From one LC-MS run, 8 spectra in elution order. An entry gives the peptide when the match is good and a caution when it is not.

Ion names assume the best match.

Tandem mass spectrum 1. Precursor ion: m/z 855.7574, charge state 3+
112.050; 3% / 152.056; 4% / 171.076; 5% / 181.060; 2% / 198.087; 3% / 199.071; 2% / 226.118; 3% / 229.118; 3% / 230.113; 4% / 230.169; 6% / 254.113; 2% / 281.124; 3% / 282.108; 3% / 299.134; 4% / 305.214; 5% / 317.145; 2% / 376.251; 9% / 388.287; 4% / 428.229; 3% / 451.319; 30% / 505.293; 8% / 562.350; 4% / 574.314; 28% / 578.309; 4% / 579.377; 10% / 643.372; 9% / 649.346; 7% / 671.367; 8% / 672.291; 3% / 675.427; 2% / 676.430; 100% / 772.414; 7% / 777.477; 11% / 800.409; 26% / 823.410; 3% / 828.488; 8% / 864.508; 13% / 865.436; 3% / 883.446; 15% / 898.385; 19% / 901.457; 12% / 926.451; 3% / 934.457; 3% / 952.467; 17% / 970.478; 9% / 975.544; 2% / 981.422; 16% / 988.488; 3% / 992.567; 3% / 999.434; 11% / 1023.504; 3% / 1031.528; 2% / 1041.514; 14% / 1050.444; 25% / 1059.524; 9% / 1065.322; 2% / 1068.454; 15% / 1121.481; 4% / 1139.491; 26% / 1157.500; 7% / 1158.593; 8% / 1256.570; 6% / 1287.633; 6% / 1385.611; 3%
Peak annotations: 451.319 y1, 579.377 y2, 676.430 y3, 777.477 y4, 864.508 y5, 992.567 y6, 376.251 b1, 505.293 b2, 672.291 b3, 898.385 b5, 999.434 b6, 1157.500 b8, 1256.570 b9, 1385.611 b10, 562.350 y2-NH3, 975.544 y6-NH3, 574.314 b3-H3PO4, 671.367 b4-H3PO4, 800.409 b5-H3PO4, 901.457 b6-H3PO4, 981.422 b6-H2O, 988.488 b7-H3PO4, 1068.454 b7-H2O, 1059.524 b8-H3PO4, 1139.491 b8-H2O, 1158.593 b9-H3PO4, 1287.633 b10-H3PO4, 226.118 internal-PQ, 229.118 internal-VE, 230.113 internal-TQ, 299.134 internal-STQ-H2O, 317.145 internal-STQ, 305.214 intact tag
Best match: [TMTpro]-AES[Phospho]PETSAVESTQSTPQK[TMTpro] 0.99
Protein's organism: Mus musculus
Observed mass: 2564.250 Da

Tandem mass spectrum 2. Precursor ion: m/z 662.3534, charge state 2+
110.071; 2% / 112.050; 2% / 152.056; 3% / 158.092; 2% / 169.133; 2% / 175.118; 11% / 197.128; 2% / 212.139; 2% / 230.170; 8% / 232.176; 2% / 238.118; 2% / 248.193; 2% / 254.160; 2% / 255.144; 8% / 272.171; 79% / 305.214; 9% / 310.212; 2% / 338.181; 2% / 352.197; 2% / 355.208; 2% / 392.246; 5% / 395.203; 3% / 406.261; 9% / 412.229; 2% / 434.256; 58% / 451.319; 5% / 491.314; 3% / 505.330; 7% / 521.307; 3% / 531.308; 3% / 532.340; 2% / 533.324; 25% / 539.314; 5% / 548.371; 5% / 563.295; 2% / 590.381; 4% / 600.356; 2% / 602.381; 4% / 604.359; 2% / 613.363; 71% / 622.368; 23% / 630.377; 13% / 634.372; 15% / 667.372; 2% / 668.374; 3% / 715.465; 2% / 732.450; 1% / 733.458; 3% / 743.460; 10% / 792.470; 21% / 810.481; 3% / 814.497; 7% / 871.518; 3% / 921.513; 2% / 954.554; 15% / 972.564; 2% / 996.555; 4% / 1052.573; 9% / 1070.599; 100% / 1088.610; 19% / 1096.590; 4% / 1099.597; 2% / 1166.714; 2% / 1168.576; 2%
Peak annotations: 175.118 y1, 272.171 y2, 434.256 b1, 531.308 b2, 630.377 b3, 743.460 b4, 814.497 b5, 871.518 b6, 158.092 y1-NH3, 254.160 y2-H2O, 255.144 y2-NH3, 355.208 y3-H3PO4, 412.229 y4-H3PO4, 792.470 y8-H3PO4, 954.554 b7-H3PO4, 406.261 a1, 602.381 a3, 715.465 a4, 613.363 parent-H3PO4^2, 169.133 internal-PV-CO, 197.128 internal-PV, 310.212 internal-PVL, 305.214 intact tag
Best match: [TMTpro]-EPVLAGT[Phospho]PR 0.99
Observed mass: 1322.692 Da

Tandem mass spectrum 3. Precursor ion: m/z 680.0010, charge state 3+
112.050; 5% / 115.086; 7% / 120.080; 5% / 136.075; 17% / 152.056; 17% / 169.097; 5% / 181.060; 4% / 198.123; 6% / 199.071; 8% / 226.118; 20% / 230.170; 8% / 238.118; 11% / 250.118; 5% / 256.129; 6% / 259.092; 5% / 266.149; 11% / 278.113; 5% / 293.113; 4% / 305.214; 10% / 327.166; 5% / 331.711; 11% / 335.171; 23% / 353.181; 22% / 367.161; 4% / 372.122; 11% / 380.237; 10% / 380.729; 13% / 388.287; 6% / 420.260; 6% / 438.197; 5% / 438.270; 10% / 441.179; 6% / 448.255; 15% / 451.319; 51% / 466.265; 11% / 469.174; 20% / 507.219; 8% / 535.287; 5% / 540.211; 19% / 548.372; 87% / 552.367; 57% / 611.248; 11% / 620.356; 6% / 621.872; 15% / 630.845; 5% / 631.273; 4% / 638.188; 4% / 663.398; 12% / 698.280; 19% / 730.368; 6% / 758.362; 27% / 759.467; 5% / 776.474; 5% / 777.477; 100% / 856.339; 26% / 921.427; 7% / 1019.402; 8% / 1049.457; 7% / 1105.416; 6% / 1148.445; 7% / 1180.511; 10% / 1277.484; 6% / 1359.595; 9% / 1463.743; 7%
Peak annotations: 451.319 y1, 552.367 y2, 777.477 y4, 621.872 y9^2, 638.188 b5, 663.398 y3-NH3, 331.711 y3-H2O^2, 759.467 y4-H2O, 380.237 y4-H2O^2, 380.729 y4-NH3^2, 372.122 b3-H3PO4, 469.174 b4-H3PO4, 540.211 b5-H3PO4, 611.248 b6-H3PO4, 698.280 b7-H3PO4, 169.097 internal-PA, 198.123 internal-PQ-CO, 226.118 internal-PQ, 238.118 internal-ASP-H2O, 256.129 internal-ASP, 266.149 internal-PPA, 327.166 internal-PQT, 353.181 internal-ASPP, 466.265 internal-PPASL, 305.214 intact tag
Best match: [Acetyl]-MES[Phospho]PAASPPASLPQTK[TMTpro] 0.98
Protein's organism: Mus musculus
Observed mass: 2036.981 Da

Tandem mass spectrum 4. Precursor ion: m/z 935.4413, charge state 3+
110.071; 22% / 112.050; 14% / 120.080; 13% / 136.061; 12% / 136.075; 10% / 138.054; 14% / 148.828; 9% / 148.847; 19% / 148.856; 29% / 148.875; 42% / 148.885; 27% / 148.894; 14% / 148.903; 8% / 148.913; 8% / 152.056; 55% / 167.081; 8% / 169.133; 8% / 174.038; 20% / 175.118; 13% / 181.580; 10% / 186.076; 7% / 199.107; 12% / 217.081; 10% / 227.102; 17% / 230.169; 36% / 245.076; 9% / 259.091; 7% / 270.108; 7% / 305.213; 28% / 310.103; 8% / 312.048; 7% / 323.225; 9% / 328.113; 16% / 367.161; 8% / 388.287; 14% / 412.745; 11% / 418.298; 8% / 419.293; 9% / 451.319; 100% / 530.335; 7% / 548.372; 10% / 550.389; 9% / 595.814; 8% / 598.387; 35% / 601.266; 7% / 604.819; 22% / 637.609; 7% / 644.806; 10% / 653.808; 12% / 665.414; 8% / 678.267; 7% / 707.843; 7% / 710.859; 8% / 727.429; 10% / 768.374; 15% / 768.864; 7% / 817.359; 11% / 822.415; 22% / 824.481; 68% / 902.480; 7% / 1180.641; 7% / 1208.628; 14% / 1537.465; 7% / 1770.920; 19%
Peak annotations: 451.319 y1, 598.387 y2, 727.429 y3, 824.481 y4, 412.745 y4^2, 653.808 b8^2, 817.359 b11^2, 530.335 b2-H2O, 1208.628 b8-H3PO4, 604.819 b8-H3PO4^2, 644.806 b8-H2O^2, 710.859 b10-H3PO4^2, 768.374 b11-H3PO4^2, 328.113 internal-PDD, 120.080 immonium F, 305.213 intact tag
Best match: [TMTpro]-RSQSTT[Phospho]FNPDDMSEPEFK[TMTpro] 0.30; alternatively [TMTpro]-RSQST[Phospho]TFNPDDMSEPEFK[TMTpro] 0.25; alternatively [TMTpro]-RS[Phospho]QSTTFNPDDMSEPEFK[TMTpro] 0.15; alternatively [TMTpro]-RSQS[Phospho]TTFNPDDMSEPEFK[TMTpro] 0.15
Protein's organism: Mus musculus
Observed mass: 2803.302 Da

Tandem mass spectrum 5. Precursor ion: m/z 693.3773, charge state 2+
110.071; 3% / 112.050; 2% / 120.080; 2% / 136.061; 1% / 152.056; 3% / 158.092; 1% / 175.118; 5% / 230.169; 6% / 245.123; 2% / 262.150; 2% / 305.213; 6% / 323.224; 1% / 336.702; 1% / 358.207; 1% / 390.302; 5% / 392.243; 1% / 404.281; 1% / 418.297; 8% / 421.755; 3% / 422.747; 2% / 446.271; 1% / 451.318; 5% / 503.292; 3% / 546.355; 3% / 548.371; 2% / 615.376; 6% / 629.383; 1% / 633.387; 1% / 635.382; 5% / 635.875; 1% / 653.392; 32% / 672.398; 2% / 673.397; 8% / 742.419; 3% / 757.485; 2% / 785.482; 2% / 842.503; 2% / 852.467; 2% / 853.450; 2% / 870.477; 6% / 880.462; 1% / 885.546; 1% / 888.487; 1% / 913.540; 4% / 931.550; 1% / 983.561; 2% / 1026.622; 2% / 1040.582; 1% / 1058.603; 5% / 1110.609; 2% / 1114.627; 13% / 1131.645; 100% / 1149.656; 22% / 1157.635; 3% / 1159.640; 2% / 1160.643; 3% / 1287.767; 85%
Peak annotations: 175.118 y1, 262.150 y2, 446.271 y4, 503.292 y5, 673.397 y7, 418.297 b1, 546.355 b2, 158.092 y1-NH3, 245.123 y2-NH3, 358.207 y3-NH3, 742.419 y8-H3PO4, 870.477 y9-H3PO4, 615.376 b3-H3PO4, 672.398 b4-H3PO4, 785.482 b5-H3PO4, 842.503 b6-H3PO4, 913.540 b7-H3PO4, 1026.622 b8-H3PO4, 390.302 a1, 305.213 intact tag
Best match: [TMTpro]-IQS[Phospho]GLGALSR 0.99
Protein's organism: Mus musculus
Observed mass: 1384.740 Da

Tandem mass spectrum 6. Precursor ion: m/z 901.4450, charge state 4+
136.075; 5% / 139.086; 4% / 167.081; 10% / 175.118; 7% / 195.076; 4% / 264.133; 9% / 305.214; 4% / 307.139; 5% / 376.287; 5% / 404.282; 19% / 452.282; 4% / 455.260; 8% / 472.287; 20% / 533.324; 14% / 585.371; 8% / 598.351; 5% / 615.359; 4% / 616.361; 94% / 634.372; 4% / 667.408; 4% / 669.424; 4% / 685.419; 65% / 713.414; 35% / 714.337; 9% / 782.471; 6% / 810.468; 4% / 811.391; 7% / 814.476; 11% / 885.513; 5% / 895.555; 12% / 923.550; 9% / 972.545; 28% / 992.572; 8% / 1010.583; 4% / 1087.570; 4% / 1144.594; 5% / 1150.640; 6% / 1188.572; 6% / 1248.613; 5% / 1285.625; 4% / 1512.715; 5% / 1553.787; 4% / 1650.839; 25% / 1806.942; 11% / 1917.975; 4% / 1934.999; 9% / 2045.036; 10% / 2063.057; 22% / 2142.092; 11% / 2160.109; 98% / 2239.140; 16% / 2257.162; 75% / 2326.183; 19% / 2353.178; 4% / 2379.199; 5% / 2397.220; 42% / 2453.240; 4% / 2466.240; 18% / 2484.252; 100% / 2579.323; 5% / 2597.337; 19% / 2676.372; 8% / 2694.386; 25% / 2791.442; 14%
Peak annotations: 175.118 y1, 472.287 y4, 585.371 y5, 814.476 y7, 885.513 y8, 972.545 y9, 1087.570 y10, 1144.594 y11, 1553.787 y16, 1650.839 y17, 1806.942 y18, 1934.999 y19, 2063.057 y20, 2160.109 y21, 2257.162 y22, 404.282 b1, 533.324 b2, 714.337 b3, 811.391 b4, 455.260 y4-NH3, 1285.625 y13-NH3, 1917.975 y19-NH3, 2045.036 y20-H2O, 2142.092 y21-H2O, 2239.140 y22-H2O, 2326.183 y23-H3PO4, 2397.220 y24-H3PO4, 2484.252 y25-H3PO4, 2597.337 y26-H3PO4, 2694.386 y27-H3PO4, 2791.442 y28-H3PO4, 616.361 b3-H3PO4, 713.414 b4-H3PO4, 810.468 b5-H3PO4, 923.550 b6-H3PO4, 1010.583 b7-H3PO4, 1248.613 b9-H3PO4, 376.287 a1, 305.214 intact tag
Best match: [TMTpro]-VET[Phospho]PPLSAS[Phospho]PPQQRPPGPGTGDSAQTLPSLR 0.98
Protein's organism: Mus musculus
Observed mass: 3601.751 Da

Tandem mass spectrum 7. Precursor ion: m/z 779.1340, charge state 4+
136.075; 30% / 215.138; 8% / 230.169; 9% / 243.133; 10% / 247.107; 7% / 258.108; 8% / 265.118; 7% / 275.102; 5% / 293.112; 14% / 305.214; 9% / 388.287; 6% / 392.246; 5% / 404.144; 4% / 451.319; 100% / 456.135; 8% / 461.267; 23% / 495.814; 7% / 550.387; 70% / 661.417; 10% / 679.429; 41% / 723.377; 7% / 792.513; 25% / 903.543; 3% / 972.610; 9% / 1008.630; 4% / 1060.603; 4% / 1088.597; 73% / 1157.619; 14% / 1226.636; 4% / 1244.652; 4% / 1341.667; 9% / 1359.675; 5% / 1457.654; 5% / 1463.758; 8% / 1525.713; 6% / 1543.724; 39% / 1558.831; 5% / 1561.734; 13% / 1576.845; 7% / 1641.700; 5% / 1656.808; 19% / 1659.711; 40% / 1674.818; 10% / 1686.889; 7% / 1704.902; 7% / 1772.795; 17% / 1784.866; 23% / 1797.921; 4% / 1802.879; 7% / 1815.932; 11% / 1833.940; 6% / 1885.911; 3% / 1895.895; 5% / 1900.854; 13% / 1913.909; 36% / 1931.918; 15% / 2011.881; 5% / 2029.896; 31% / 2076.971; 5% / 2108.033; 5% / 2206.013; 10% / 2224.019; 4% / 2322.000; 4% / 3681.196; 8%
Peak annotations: 451.319 y1, 550.387 y2, 679.429 y3, 792.513 y4, 392.246 b1, 1088.597 b4, 1457.654 b7, 1659.711 b9, 1772.795 b10, 1900.854 b11, 2029.896 b12, 2322.000 b14, 661.417 y3-H2O, 903.543 y5-H2O, 461.267 b2-H3PO4, 495.814 b4-H3PO4^2, 1157.619 b5-H3PO4, 1244.652 b6-H3PO4, 1359.675 b7-H3PO4, 1561.734 b9-H3PO4, 1641.700 b9-H2O, 1674.818 b10-H3PO4, 1802.879 b11-H3PO4, 1931.918 b12-H3PO4, 2011.881 b12-H2O, 2224.019 b14-H3PO4, 1060.603 a4, 215.138 internal-EL-CO, 243.133 internal-EL, 258.108 internal-QE, 265.118 internal-EY-CO, 275.102 internal-EY-H2O, 293.112 internal-EY, 136.075 immonium Y, 305.214 intact tag
Best match: [TMTpro]-SS[Phospho]PK[TMTpro]S[Phospho]SDSDLQEYELEVK[TMTpro] 0.80; alternatively [TMTpro]-SS[Phospho]PK[TMTpro]SS[Phospho]DSDLQEYELEVK[TMTpro] 0.20
Protein's organism: Mus musculus
Observed mass: 3112.507 Da

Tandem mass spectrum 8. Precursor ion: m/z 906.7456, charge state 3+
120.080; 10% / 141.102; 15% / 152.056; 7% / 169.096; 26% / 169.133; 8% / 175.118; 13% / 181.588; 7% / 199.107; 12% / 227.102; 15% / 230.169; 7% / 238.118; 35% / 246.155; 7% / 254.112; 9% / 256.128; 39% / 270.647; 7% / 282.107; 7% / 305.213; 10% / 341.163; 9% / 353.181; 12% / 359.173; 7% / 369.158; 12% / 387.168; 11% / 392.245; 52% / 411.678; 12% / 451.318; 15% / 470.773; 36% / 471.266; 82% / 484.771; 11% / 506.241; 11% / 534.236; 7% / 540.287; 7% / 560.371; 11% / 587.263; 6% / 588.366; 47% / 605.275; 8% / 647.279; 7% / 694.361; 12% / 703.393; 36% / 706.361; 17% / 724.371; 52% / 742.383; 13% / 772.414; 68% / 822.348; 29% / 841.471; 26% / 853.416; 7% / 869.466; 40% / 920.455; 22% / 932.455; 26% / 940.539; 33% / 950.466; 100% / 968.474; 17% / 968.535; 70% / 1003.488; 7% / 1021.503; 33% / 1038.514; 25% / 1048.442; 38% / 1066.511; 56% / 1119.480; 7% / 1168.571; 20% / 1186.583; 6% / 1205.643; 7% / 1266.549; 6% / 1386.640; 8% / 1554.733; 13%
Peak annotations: 175.118 y1, 246.155 y2, 471.266 y5, 822.348 y8, 411.678 y8^2, 1048.442 y10, 1119.480 y11, 1266.549 y12, 392.245 b1, 588.366 b3, 703.393 b4, 1066.511 b7, 540.287 y6-H3PO4, 270.647 y6-H3PO4^2, 724.371 y8-H3PO4, 853.416 y9-H3PO4, 950.466 y10-H3PO4, 1021.503 y11-H3PO4, 1168.571 y12-H3PO4, 1386.640 y14-H3PO4, 1554.733 y16-H3PO4, 772.414 b5-H3PO4, 869.466 b6-H3PO4, 968.535 b7-H3PO4, 560.371 a3, 1038.514 a7, 141.102 internal-PA-CO, 169.096 internal-PA, 199.107 internal-PE-CO, 227.102 internal-PE, 238.118 internal-PAS-H2O, 256.128 internal-PAS, 387.168 internal-PASM, 534.236 internal-PASMF, 605.275 internal-PASMFA, 120.080 immonium F, 305.213 intact tag
Best match: [TMTpro]-SPVDS[Phospho]PVPASMFAPEPSS[Phospho]PGAAR 0.95
Protein's organism: Mus musculus
Observed mass: 2717.215 Da

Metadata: The sample was prepared from Mus musculus. Sample details: material: chondrocytes; extract: phosphopeptide enriched (Fe-NTA); fraction: 01. Digestion of the proteins employed trypsin. Instrument | Orbitrap Fusion Lumos.